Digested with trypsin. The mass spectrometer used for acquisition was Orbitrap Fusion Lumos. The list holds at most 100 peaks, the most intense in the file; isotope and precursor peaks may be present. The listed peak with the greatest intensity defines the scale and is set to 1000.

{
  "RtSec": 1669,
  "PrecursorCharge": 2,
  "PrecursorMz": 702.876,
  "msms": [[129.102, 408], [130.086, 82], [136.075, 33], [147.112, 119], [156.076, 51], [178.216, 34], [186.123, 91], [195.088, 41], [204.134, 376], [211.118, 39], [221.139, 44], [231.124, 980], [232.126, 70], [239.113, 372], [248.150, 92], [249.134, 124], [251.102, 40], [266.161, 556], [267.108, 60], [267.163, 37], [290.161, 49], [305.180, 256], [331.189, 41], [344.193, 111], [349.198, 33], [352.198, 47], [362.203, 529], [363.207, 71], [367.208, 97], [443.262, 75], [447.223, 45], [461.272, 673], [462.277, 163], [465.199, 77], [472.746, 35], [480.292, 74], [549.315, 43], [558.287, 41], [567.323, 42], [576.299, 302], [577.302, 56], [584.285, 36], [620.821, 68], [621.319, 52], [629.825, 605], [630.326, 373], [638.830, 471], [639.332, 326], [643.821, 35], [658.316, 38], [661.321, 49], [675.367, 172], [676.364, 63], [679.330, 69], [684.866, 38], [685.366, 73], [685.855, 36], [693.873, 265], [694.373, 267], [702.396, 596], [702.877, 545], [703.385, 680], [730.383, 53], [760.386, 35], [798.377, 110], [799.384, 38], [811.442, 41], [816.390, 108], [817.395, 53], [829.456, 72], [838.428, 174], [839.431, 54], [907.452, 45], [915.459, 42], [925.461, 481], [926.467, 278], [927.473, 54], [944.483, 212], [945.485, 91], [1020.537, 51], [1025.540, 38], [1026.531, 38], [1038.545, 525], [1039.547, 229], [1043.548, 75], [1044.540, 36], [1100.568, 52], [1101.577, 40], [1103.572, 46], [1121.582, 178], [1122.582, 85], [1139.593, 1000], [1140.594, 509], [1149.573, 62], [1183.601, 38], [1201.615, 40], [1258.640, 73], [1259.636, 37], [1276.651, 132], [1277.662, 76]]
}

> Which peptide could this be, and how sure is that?
KHTLSYVDVGTGK (99%)

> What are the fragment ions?
y1 147.112, y2 204.134, y3 305.180, y4 362.203, y5 461.272, y6 576.299, y7 675.367, y8 838.428, y9 925.461, y10 1038.545, y11 1139.593, y12 1276.651, y12²⁺ 638.830, b2 266.161, b3 367.208, b4 480.292, b5 567.323, b6 730.383, b7 829.456, b8 944.483, b8²⁺ 472.746, b9 1043.548, b10 1100.568, b11 1201.615, b12 1258.640, b12²⁺ 629.825, y1-H2O 129.102, y1-NH3 130.086, y2-H2O 186.123, y4-H2O 344.193, y5-H2O 443.262, y6-H2O 558.287, y9-H2O 907.452, y10-H2O 1020.537, y11-H2O 1121.582, b2-H2O 248.150, b2-NH3 249.134, b3-H2O 349.198, b5-H2O 549.315, b7-H2O 811.442, b9-H2O 1025.540, b9-NH3 1026.531, b11-H2O 1183.601, b12-H2O²⁺ 620.821, a6 702.396, precursor-H2O²⁺ 693.873, precursor²⁺ 702.877, internal HT-CO 211.118, internal HT 239.113, internal SY 251.102, internal HTL 352.198, internal SYVD 465.199, imm(Y) 136.075, b2 iso1 267.163, y4 iso1 363.207, y5 iso1 462.277, y6 iso1 577.302, b12-H2O²⁺ iso1 621.319, b12²⁺ iso1 630.326, y12²⁺ iso1 639.332, y7 iso1 676.364, precursor-H2O²⁺ iso1 694.373, precursor²⁺ iso1 703.385, y8 iso1 839.431, y9 iso1 926.467, y9 iso2 927.473, b8 iso1 945.485, y10 iso1 1039.547, b10 iso1 1101.577, y11-H2O iso1 1122.582, y11 iso1 1140.594, b12 iso1 1259.636, y12 iso1 1277.662

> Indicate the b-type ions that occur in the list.
b2, b3, b4, b5, b6, b7, b8, b9, b10, b11 and b12.

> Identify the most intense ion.
Assignment for m/z 1139.593: y11, i.e. the last 11 residues (TLSYVDVGTGK), charge 1+.

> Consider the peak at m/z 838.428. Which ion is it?
For m/z 838.428, the assignment is y8: the last 8 residues (YVDVGTGK), charge 1+.

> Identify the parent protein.
Succinate dehydrogenase [ubiquinone] flavoprotein subunit, mitochondrial (SDHA, P31040), residues 624 to 636.